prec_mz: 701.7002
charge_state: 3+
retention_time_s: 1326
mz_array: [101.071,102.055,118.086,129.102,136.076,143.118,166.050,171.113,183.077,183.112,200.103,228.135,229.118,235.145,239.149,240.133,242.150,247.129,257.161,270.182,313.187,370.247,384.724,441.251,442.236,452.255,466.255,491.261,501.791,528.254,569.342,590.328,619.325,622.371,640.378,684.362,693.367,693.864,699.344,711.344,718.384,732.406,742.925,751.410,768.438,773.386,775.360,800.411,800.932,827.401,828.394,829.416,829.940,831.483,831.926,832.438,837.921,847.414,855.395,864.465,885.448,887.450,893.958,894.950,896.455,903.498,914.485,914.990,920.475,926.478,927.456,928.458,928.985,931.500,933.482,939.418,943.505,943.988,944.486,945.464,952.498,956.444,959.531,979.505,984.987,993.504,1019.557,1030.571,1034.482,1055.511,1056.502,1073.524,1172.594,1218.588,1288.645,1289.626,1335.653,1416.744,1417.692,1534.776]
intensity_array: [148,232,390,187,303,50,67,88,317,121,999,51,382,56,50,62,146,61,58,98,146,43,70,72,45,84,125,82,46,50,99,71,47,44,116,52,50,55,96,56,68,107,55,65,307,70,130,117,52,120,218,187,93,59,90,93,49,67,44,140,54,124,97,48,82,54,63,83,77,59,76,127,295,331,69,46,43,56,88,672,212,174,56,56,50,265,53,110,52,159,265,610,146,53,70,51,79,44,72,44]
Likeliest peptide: AQIQKAQYVQGLRDQEEV
Assignment confidence: confident
Runners-up: none found
Modifications: none; Elemental formula: C90H147N27O31; Monoisotopic mass: 2102.0756 Da; Precursor mass error: +1.5 ppm; Explained intensity: 67%; From protein: Small ribosomal subunit protein bS21 (rpsU, F0RA40); Precursor neutral mass: 2102.079 Da
Fragment assignments:
b_2: 200.103
y_8: 945.464
y_9: 1073.524
y_1: 118.086
y_2-18: 229.118
b_8: 931.500
b_2-17: 183.077
b_7: 768.438
Imm-Y: 136.076
b_16^2+: 928.985
y_9-17: 1056.502
b_17^2+: 993.504
Imm-E: 102.055
y_16^2+: 952.498
y_9-18: 1055.511
Imm-Q: 101.071
internal QI: 242.150
y_10: 1172.594
b_3: 313.187
b_15^2+: 864.465
y_6: 775.360
b_8^2+: 466.255
y_15-17^2+: 887.450
b_6: 640.378
b_9: 1030.571
b_5: 569.342
y_14^2+: 831.926
y_16-17^2+ 13C: 944.486
internal GL: 171.113
internal KAQY: 491.261
y_11: 1335.653
b_16-17^2+: 920.475
y_8-18: 927.456
b_4: 441.251
b_7^2+: 384.724
b_7-17: 751.410
y_2: 247.129
internal QK: 257.161
y_16-17^2+: 943.988
b_13^2+: 742.925
internal VQ: 228.135
internal GL-28: 143.118
b_17-17^2+: 984.987
b_6-18: 622.371
internal IQK: 370.247

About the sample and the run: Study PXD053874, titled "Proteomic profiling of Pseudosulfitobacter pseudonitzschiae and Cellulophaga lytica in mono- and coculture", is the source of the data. The study covers Cellulophaga lytica and Pseudosulfitobacter pseudonitzschiae. Cells harvested from RMAR agar plates, lysed in SDS/DTT buffer by sonication, digested using protein aggregation capture on microparticles; nano-LC (nLC1000) Orbitrap Exploris 480 data-dependent MS/MS, label-free quantification with MaxQuant. The sample: material: cells from agar colonies; medium: RMAR agar (1.2% agar). Proteins were cut into peptides with trypsin. Peptides were fragmented with HCD and the spectra were recorded on Orbitrap Exploris 480.